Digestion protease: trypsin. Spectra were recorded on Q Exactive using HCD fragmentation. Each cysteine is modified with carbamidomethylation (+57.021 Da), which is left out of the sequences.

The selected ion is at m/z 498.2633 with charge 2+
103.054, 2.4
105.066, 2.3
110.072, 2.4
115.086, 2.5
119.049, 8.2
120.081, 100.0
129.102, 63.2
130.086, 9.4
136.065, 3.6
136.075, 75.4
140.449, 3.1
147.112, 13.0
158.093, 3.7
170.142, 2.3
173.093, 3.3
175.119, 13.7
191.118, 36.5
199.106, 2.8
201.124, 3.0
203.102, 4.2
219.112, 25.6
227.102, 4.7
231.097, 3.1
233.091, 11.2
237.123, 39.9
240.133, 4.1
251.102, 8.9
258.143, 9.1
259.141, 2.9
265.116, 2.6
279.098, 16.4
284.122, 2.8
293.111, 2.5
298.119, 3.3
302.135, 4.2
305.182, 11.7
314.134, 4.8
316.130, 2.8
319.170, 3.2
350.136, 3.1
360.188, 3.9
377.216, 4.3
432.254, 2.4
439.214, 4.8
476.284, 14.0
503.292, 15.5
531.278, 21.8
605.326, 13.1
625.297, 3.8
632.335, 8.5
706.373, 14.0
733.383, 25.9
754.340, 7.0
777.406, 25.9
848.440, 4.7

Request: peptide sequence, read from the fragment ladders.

The neutral mass of the precursor (m/z 498.2633, 2+) is 994.512 Da.

y series, reading in from the C-terminus, initial value water plus a proton (19.018):
y1 175.119: +156.101 = R
y3 377.216: +202.097 = a gap consistent with A + M, or T + T
y4 476.284: +99.068 = V
y5 605.326: +129.042 = E
y6 706.373: +101.047 = T
y7 777.406: +71.033 = A
y8 848.440: +71.034 = A
MH+ minus the last y ion: 147.08 = F

So far the sequence reads FAATEV{202.097}R, with masses in place of the unread parts.

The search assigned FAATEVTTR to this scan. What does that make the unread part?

TT accounts for the 202.097 gap (calc. 202.095).
The peptide's calculated mass is 994.508 Da.

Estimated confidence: 99%
Peaks accounted for: [(120.08, "immonium F"), (191.12, "a2"), (777.41, "y7"), (219.11, "b2"), (706.37, "y6"), (476.28, "y4"), (175.12, "y1"), (605.33, "y5"), (848.44, "y8"), (377.22, "y3"), (302.14, "internal ATE"), (360.19, "y3-NH3"), (158.09, "y1-NH3"), (259.14, "y2-NH3"), (284.12, "internal ATE-H2O")]